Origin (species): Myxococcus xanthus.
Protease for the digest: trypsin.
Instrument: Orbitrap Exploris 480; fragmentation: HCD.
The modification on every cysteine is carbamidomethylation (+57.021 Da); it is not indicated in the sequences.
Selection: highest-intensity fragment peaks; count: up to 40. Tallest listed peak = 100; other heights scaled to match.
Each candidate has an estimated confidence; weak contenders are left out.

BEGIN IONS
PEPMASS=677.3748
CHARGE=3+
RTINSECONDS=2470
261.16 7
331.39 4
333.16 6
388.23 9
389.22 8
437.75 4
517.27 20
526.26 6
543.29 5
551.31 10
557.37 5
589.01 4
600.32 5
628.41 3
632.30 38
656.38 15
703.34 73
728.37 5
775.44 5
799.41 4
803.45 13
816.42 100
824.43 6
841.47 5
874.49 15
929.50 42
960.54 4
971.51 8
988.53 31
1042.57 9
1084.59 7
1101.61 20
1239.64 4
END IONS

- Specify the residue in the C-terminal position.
  The residue is arginine (R).

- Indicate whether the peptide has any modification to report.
  None.

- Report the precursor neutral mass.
  Evaluating 3 × (m/z − 1.00728) gives 2029.103 Da.

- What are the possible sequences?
    FLQGPLFANIILADEVNR 99%

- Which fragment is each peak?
  261.16 (b2), 333.16 (FAN internal), 388.23 (y3), 389.22 (b3), 517.27 (y4), 526.26 (b5-NH3), 543.29 (b5), 632.30 (y5), 656.38 (b6), 703.34 (y6), 799.41 (y7-NH3), 803.45 (b7), 816.42 (y7), 874.49 (b8), 929.50 (y8), 971.51 (b9-NH3), 988.53 (b9), 1084.59 (b10-NH3), 1101.61 (b10)

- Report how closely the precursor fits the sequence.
  With a calculated m/z of 677.3738, the error comes to +1.4 ppm.

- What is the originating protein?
  AAA family ATPase (BHS09_33130, A0A4Y6C0X4), residues 118 to 135; it is shared, with other genes numbering 1.

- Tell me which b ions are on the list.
  b2, b3, b5, b6, b7, b8, b9 and b10.

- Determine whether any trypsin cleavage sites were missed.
  Zero.